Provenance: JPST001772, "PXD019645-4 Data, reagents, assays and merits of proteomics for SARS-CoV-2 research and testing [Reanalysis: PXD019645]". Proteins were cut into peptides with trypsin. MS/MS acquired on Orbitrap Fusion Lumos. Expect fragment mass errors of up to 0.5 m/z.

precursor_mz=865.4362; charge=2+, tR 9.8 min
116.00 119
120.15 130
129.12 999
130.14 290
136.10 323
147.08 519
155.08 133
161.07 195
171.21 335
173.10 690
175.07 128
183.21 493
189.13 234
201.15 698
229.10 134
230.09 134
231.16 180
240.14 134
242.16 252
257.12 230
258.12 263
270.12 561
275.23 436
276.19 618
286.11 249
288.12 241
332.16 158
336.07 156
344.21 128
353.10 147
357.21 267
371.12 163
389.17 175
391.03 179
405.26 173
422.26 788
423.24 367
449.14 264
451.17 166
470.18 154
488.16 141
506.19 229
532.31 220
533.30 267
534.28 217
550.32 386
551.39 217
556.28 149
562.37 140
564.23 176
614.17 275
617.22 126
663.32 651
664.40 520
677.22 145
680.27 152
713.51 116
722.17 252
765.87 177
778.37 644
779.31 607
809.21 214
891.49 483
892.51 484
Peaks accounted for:
* 147.08 = y1
* 275.23 = y2
* 422.26 = y3
* 550.32 = y4
* 663.32 = y5
* 778.37 = y6
* 891.49 = y7
* 556.28 = y9(2+)
* 201.15 = b2
* 288.12 = b3
* 389.17 = b4
* 129.12 = y1-H2O
* 257.12 = y2-H2O
* 258.12 = y2-NH3
* 405.26 = y3-NH3
* 532.31 = y4-H2O
* 533.30 = y4-NH3
* 270.12 = b3-H2O
* 371.12 = b4-H2O
* 173.10 = a2
* 120.15 = imm. F
* 136.10 = imm. Y
Top candidate: LSSTDDGYIDLQFKK (confidence 0.99)
Calculated mass: 1728.8570 Da; Matched intensity: 48%; Backbone bonds with an ion: 11 of 14